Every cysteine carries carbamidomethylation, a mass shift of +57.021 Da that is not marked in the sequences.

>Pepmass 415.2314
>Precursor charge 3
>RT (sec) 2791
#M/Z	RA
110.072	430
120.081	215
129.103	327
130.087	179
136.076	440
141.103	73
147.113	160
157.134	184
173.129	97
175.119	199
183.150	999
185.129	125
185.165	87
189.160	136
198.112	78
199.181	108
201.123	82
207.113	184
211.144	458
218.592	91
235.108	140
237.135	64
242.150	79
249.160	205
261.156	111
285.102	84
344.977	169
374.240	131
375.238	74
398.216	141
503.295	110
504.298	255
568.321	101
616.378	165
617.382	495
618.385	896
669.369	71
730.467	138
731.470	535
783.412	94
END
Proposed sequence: IAYLNTGIGGHK
Probability: 95%
Competing matches: -
Modifications: none | Elemental formula: C56H90N16O16 | Precursor mass error: +0.2 ppm | Explained intensity: 26% | Protein's organism: Homo sapiens
Explained peaks: 110.072 [immonium H], 129.103 [y1-H2O], 130.087 [y1-NH3], 136.076 [immonium Y], 147.113 [y1], 157.134 [a2], 185.129 [b2], 398.216 [y4], 568.321 [y6], 669.369 [y7], 783.412 [y8]

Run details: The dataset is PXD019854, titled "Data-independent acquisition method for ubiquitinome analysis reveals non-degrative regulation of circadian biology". The sample was prepared from Homo sapiens. Sample conditions: strain: U2OS; material: cells; treatment: MG132 (proteasome inhibitor); dose: 10 µM; time: 4 h; medium: DMEM with 10% fetal bovine serum; extract: diGly (K-ε-GG) antibody enrichment; fraction: pool P2. Proteins were cut into peptides with trypsin. The instrument was Q Exactive, and the fragmentation method was HCD.